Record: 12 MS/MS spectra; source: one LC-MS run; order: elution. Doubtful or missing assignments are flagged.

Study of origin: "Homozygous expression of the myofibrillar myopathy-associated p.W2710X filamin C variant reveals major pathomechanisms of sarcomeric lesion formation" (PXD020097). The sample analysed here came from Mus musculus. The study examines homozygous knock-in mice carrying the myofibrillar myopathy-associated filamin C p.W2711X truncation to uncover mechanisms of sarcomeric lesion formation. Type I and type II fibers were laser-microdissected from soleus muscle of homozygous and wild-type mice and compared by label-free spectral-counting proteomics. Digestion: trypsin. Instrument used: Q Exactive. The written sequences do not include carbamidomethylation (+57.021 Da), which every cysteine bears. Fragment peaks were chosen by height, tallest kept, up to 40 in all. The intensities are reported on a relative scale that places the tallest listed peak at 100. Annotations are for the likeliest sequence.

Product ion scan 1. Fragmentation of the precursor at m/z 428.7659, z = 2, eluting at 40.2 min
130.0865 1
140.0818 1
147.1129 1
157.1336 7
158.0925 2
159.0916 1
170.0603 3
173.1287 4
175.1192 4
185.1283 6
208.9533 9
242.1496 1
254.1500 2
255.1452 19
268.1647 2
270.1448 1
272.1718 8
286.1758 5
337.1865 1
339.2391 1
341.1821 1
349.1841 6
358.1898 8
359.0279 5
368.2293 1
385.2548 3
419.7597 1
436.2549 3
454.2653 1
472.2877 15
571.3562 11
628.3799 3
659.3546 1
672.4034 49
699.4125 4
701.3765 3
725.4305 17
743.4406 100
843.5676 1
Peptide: unidentified

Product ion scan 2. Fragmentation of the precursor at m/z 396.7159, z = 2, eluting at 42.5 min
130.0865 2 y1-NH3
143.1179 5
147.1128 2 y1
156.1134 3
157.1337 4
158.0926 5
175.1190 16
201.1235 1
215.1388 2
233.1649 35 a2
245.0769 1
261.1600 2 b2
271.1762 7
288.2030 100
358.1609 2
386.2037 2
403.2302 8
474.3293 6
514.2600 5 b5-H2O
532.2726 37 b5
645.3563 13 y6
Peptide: FLSSPNK, favoured; or LFEAQGK, outside chance
More than one peptide fits the precursor and some of the fragments.

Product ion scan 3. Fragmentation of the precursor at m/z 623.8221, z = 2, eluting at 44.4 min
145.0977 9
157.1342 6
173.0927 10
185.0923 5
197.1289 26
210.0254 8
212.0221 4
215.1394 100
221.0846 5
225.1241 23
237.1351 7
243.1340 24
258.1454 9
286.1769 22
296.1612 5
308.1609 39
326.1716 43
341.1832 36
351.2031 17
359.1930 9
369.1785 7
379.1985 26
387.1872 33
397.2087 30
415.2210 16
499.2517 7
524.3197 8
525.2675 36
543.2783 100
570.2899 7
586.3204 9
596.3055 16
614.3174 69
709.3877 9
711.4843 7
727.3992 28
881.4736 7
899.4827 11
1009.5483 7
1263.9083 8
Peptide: none found

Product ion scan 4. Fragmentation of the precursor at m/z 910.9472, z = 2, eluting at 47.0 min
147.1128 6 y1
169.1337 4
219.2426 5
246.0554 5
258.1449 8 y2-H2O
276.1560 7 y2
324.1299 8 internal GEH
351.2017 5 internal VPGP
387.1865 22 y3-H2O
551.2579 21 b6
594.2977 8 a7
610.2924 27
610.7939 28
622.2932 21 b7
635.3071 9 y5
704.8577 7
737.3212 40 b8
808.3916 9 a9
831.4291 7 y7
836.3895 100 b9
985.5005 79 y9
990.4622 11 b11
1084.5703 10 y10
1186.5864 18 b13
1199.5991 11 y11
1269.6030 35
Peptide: AGVGEHADVPGPVMVEEK, probable
Formula: C78H125N21O27S
Calculated mass: 1819.8774 Da

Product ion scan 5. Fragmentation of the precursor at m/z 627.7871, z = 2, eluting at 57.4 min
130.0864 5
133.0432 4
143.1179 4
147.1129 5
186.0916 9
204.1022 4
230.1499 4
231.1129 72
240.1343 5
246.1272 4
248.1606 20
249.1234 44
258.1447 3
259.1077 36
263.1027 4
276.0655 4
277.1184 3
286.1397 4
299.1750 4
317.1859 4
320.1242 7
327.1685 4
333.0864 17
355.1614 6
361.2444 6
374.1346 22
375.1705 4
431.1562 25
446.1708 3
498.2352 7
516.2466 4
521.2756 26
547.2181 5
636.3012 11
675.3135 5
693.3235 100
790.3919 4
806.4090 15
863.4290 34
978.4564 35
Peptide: no reliable match

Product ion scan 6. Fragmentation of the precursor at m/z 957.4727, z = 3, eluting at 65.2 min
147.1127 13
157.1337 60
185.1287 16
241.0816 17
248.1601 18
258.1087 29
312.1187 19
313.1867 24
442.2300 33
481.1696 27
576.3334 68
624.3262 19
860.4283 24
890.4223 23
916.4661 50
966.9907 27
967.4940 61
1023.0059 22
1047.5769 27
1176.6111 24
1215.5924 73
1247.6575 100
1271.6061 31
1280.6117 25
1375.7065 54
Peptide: unknown

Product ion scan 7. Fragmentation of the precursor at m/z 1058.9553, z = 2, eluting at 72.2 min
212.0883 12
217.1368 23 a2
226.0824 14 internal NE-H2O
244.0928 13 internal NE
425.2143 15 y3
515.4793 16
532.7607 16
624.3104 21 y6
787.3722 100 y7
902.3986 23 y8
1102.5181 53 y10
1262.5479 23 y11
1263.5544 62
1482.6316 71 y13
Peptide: MINEFGYCSLDYGAAYSR, probable
Formula: C93H133N23O30S2
Calculated mass: 2115.9030 Da
From protein: Titin (Ttn, A2ASS6)

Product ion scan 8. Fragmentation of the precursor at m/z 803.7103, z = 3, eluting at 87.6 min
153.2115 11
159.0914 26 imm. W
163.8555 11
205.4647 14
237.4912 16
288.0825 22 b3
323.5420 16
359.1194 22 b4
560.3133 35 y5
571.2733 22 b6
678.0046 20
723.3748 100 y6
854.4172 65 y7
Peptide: DGDAIVNAQAIDEGWMYGTVQR, probable
Formula: C103H157N29O36S
Calculated mass: 2408.1067 Da

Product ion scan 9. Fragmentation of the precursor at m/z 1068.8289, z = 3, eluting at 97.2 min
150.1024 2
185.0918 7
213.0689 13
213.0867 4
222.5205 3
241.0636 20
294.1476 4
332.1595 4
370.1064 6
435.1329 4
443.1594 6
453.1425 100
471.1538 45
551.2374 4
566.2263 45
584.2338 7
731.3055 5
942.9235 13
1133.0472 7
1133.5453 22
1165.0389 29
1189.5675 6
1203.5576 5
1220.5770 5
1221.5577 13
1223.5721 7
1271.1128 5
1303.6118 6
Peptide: none found

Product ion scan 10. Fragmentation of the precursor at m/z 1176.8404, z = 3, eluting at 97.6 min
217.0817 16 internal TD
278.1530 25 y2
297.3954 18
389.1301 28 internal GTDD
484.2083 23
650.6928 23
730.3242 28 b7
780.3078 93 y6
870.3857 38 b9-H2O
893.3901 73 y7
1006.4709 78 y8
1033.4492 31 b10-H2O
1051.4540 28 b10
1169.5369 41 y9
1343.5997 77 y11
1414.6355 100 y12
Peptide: DLGTDDLGTYSCDVTDTDGIASSYLIDEEEMK, probable
Formula: C146H226N34O63S2
Calculated mass: 3527.4967 Da
From protein: Myomesin-1 (Myom1, Q62234)

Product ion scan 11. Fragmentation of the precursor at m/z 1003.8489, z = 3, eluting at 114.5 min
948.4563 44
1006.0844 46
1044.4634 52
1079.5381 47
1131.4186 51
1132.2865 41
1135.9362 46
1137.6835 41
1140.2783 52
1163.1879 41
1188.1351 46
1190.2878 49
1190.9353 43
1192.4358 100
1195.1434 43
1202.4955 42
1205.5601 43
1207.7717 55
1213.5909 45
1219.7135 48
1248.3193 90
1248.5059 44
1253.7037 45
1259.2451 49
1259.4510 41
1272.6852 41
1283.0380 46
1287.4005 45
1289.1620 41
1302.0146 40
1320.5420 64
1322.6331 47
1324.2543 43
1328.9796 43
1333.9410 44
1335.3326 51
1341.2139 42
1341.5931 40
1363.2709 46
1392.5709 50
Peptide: not identified

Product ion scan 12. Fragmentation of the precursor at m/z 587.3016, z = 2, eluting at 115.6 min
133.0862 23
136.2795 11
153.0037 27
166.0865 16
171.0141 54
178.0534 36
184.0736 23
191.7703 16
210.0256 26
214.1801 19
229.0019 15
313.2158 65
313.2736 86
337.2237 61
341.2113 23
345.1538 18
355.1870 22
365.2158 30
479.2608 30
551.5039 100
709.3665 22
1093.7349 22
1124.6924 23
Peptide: no peptide assigned